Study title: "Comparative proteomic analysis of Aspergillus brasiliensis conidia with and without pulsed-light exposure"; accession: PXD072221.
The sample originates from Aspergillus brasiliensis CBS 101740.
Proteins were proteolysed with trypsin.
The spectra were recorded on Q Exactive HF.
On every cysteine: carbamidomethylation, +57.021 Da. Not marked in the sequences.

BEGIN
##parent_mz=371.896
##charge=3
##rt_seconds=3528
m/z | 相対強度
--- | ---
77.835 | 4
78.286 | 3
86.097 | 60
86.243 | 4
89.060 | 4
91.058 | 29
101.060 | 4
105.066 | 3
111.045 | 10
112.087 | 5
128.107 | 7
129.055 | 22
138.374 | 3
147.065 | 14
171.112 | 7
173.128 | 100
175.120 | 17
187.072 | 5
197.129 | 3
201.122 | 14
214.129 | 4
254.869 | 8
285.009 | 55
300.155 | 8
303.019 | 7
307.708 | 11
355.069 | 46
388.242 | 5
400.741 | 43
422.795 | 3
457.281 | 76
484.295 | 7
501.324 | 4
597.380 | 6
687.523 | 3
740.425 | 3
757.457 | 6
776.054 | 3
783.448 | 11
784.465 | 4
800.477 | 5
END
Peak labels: {"a2": 173.128, "y8^2": 457.281, "imm(L/I)": 86.097, "y7^2": 400.741, "y1": 175.120, "b2": 201.122, "b8": 783.448, "y5^2": 307.708, "int IGE": 300.155, "y4-NH3": 484.295, "int IG": 171.112, "y5-NH3": 597.380, "y7": 800.477, "imm(R-NH3)": 112.087, "int GE": 187.072, "y3": 388.242, "int GR": 214.129, "y4": 501.324}
Top hit: SIIGELLGRR
Probability: 99%
Mods: none | Monoisotopic mass: 1112.6666 Da | Intensity explained: 61% | Bond coverage: 7 of 9 | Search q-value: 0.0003 | Neutral mass: 1112.666 Da